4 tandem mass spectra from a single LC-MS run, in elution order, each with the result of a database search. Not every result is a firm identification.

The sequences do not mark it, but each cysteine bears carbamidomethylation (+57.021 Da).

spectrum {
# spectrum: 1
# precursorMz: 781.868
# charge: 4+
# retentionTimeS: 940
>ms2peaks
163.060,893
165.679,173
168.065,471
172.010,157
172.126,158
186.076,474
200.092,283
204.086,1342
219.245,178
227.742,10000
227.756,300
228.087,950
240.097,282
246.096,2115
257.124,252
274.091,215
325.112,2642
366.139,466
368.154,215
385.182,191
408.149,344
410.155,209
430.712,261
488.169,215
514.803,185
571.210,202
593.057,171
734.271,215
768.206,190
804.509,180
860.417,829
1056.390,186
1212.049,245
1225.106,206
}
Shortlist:
1) QQQQQQQQQQQQQSQQQQPQSSQGTR (weak, 60%)
Explained peaks: 860.42 y8; 240.10 b2-NH3; 430.71 y8 2+; 257.12 b2; 368.15 b3-NH3; 385.18 b3

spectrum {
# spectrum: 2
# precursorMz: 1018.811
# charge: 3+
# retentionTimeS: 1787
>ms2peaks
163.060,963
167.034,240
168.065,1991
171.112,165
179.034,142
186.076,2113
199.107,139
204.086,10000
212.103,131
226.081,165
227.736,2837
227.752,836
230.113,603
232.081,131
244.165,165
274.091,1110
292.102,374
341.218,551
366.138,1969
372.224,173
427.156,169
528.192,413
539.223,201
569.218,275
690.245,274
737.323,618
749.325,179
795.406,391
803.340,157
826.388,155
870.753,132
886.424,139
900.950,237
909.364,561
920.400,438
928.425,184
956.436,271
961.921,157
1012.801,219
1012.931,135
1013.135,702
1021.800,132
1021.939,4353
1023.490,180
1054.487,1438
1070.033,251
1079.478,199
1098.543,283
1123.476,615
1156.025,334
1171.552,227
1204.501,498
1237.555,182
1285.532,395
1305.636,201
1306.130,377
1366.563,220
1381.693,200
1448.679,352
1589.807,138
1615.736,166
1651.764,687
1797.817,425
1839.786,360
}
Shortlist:
1) QNSDPTSEGPGPSPNPPSWVRPDNEAPPK (strong, 90%)
Explained peaks: 1013.14 precursor-NH3 3+; 341.22 y3; 795.41 y14 2+; 1306.13 y25 2+ M+1; 1098.54 y21 2+; 1070.03 y20 2+; 900.95 y16 2+; 1012.80 precursor-H2O 3+; 1305.64 y25 2+; 427.16 b4-H2O; 171.11 y3 2+; 226.08 b2-NH3; 244.17 y2; 1589.81 y14

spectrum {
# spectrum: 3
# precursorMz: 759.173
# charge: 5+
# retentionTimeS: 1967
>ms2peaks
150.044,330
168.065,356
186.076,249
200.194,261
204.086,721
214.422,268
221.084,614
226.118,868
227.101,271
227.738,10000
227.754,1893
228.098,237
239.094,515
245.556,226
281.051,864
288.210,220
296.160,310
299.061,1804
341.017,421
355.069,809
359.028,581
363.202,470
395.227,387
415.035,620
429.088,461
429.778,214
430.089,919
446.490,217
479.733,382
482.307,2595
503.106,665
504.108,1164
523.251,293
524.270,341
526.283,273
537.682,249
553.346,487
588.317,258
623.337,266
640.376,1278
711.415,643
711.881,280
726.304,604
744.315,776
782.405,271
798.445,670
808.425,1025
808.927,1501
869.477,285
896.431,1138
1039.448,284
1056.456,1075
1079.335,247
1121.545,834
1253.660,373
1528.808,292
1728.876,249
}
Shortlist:
1) AETGAGEGAPSQPPTVEVASDPQPPPAPEASASASAPPLR (strong, 90%)
Explained peaks: 482.31 y4; 808.93 y17 2+ M+1; 640.38 y6; 1056.46 b12; 808.43 y17 2+; 226.12 GAP internal; 744.32 b9; 798.45 y8; 711.42 y7; 726.30 b9-H2O; 553.35 y5; 363.20 PPPA internal; 395.23 PPTV internal; 524.27 PPTVE internal; 296.16 PPT internal; 869.48 y9; 526.28 PTVEV internal; 623.34 PPTVEV internal; 588.32 PQPPPA internal

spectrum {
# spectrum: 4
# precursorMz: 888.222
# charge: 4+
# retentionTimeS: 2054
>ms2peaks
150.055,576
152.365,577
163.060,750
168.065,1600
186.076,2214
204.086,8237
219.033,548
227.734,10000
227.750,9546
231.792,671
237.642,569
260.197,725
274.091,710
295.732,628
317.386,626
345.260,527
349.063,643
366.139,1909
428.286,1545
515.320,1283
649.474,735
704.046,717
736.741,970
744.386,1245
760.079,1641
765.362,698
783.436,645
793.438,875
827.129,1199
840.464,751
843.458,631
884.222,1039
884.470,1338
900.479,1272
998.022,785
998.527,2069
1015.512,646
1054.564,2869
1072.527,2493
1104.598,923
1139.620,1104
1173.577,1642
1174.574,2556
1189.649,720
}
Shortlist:
1) TSPQQKLIIVEGCQRQGAIVAVTGDGVNDSPALK (strong, 90%)
Explained peaks: 1054.56 b19 2+; 1072.53 y11; 1173.58 y12; 760.08 b21 3+; 428.29 y4; 515.32 y5; 900.48 y9; 744.39 y7; 1139.62 b21 2+; 998.02 b18 2+; 260.20 y2; 1015.51 y10; 783.44 b7; 843.46 y8

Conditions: The peptides result from digestion with trypsin. Fragment ions were generated by HCD.